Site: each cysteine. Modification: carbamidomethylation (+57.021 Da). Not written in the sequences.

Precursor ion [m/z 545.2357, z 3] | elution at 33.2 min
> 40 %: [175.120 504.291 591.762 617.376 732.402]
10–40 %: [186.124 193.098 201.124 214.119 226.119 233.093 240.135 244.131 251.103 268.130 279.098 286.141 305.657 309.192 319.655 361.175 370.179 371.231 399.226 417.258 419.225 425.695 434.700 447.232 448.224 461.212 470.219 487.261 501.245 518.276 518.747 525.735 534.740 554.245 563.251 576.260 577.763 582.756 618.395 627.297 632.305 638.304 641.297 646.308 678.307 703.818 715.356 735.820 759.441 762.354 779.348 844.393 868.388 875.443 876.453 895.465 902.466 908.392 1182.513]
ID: YDGFDKEM[+15.9949]NANASR
Certainty: very high, 99%
Modified residues: oxidation on M8
Molecular formula: C67H100N20O26S
Calculated mass: 1632.6838 Da
Matched intensity: 20%
Order not shown by the fragments: G3-F4, M8-A10, N11-S13
Peaks accounted for: 175.120 -> y1; 251.103 -> a2; 279.098 -> b2; 447.232 -> y4; 501.245 -> y5-NH3; 518.747 -> y9^2; 576.260 -> y10^2; 646.308 -> y12-CH4SO^2; 678.307 -> y12^2; 703.818 -> y13-CH4SO^2; 735.820 -> y13^2; 779.348 -> y7; 844.393 -> y8-CH4SO; 908.392 -> y8
Probably co-isolated: GTRGEHTEAEGGVYDISNKR (4+), giving 417.258 -> y3; 504.291 -> y4; 617.376 -> y5; 638.304 -> b6; 732.402 -> y6; 868.388 -> b8; 895.465 -> y7; 1182.513 -> b12

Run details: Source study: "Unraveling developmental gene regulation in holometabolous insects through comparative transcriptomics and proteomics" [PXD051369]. Source species: Bombyx mori. Sample conditions: material: whole animal; time: pupa, day 3 post-pupation; stage: pupa. Protease used: trypsin. The instrument was Orbitrap Exploris 480, and the fragmentation method was HCD.